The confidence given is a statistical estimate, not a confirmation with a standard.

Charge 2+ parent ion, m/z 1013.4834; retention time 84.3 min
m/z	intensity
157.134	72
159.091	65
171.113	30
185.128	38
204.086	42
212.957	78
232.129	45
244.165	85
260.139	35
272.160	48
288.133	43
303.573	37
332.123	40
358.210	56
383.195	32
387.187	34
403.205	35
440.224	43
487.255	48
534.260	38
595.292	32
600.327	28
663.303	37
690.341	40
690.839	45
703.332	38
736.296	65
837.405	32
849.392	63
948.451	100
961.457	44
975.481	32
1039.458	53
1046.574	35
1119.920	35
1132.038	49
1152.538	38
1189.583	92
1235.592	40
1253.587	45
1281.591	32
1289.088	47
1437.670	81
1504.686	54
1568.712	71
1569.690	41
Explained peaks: y_2 +PK = 244.165 | y_3 +N = 358.210 | y_4 +E = 487.255 | y_5 +L = 600.327 | y_8 +M(ox)EY = 1039.458 | y_9 +L = 1152.538 | y_10 +T = 1253.587 | y_13 +GEE = 1568.712 | b_2 +GI = 171.113 | b_3 +T = 272.160 | y_8-CH4SO = 975.481 | y_10-H2O = 1235.592 | b_4-H2O = 440.224 | W immonium = 159.091
Proposed sequence: GITWGEETLM(ox)EYLENPK
Probability: 0.90
Formula: C90H136N20O31S; Calculated monoisotopic mass: 2024.9401 Da; Measured neutral mass: 2024.952 Da; Residues the ladder does not order: G1-I2, G5-E7, M10-Y12, P16-K17

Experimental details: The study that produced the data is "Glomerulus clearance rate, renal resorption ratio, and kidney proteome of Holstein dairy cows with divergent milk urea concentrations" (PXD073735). This one is from Bos taurus. Experimental condition: strain: German Holstein; material: kidney cortex and medulla; medium: total mixed ration, 15% crude protein. Proteolysis: trypsin. The data come from Q Exactive HF.